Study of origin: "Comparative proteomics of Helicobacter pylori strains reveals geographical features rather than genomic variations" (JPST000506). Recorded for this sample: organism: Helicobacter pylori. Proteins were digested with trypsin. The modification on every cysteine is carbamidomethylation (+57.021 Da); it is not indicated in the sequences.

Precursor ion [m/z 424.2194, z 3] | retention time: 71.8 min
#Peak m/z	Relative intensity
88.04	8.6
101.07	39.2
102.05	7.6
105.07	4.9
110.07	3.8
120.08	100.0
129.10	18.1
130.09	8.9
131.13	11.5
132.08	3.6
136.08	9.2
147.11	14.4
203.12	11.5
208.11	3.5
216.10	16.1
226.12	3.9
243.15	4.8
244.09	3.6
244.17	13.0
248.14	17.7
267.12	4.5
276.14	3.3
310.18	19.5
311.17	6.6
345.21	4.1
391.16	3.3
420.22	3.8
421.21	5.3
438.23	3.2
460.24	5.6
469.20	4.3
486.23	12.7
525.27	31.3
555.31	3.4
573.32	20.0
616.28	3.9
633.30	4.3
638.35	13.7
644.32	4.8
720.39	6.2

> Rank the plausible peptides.
1) NKNEFLSQYK - firm, 99%

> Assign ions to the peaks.
| m/z | ion |
|---|---|
| 101.07 | imm Q |
| 102.05 | imm E |
| 120.08 | imm F |
| 129.10 | y_1-H2O |
| 130.09 | y_1-NH3 |
| 136.08 | imm Y |
| 147.11 | y_1 |
| 216.10 | int. SQ |
| 226.12 | b_2-NH3 |
| 243.15 | b_2 |
| 244.09 | int. NE |
| 310.18 | y_2 |
| 391.16 | int. NEF |
| 420.22 | y_3-H2O |
| 421.21 | y_3-NH3 |
| 438.23 | y_3 |
| 469.20 | b_4-NH3 |
| 486.23 | b_4 |
| 525.27 | y_4 |
| 616.28 | b_5-NH3 |
| 633.30 | b_5 |
| 638.35 | y_5 |

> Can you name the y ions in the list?
y1, y2, y3, y4 and y5.